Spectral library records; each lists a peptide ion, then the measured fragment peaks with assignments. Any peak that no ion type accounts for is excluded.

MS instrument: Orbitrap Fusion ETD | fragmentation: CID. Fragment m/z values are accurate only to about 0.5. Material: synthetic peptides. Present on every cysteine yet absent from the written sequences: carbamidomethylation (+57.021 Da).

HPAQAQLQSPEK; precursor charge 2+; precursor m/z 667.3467
[235.1, 64] b2
[288.1, 27] b3-H2O
[460.2, 23] y4
[599.0, 143] y11^2
[658.6, 1000] prec-H2O^2
[1099.5, 118] y10
[1100.5, 101] y10 M+1
Estimated confidence: confident, 99%

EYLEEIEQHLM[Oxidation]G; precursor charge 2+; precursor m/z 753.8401
[293.1, 70] b2
[336.1, 75] y3
[388.2, 180] b3-H2O
[406.1, 73] b3
[473.2, 253] y4
[474.2, 80] y4 M+1
[517.2, 148] b4-H2O
[535.2, 112] b4
[584.2, 70] y5-NH3
[601.2, 245] y5
[607.9, 235] y10^2
[642.9, 134] b10^2
[646.3, 317] b5-H2O
[664.3, 174] b5
[713.3, 107] y6-NH3
[716.4, 1000] b11^2
[730.2, 920] y6
[731.3, 205] y6 M+1
[744.7, 272] prec-H2O^2
[759.4, 129] b6-H2O
[777.4, 269] b6
[843.4, 476] y7
[844.5, 74] y7 M+1
[888.3, 60] b7-H2O
[906.3, 142] b7
[972.4, 513] y8
[973.3, 90] y8 M+1
[1034.4, 139] b8
[1101.5, 292] y9
[1102.4, 79] y9 M+1
[1153.5, 101] b9-H2O
[1171.4, 141] b9
[1214.5, 134] y10
[1266.6, 182] b10-H2O
[1284.6, 302] b10
[1285.5, 82] b10 M+1
Estimated confidence: confident, 99%

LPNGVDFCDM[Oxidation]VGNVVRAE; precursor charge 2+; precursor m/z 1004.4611
[375.2, 404] y3
[453.3, 157] a5
[474.2, 473] y4
[481.3, 169] b5
[573.3, 142] y5
[596.3, 443] b6
[597.3, 155] b6 M+1
[687.3, 174] y6
[744.4, 1000] y7
[745.4, 413] y7 M+1
[843.4, 303] y8
[844.4, 173] y8 M+1
[899.5, 171] y16^2
[947.8, 386] y17^2
[990.4, 487] y9
[991.4, 349] y9 M+1
[995.7, 807] prec-H2O^2
[1018.4, 331] b9
[1105.4, 326] y10
[1106.4, 215] y10 M+1
[1248.5, 140] y11-NH3
[1264.5, 136] b11
[1265.5, 698] y11
[1266.5, 392] y11 M+1
[1412.5, 642] y12
[1413.5, 599] y12 M+1
[1527.6, 773] y13
[1528.5, 768] y13 M+1
[1633.7, 170] b15
[1634.6, 144] b15 M+1
[1683.7, 149] y15
[1684.7, 177] y15 M+1
Estimated confidence: probable, 90%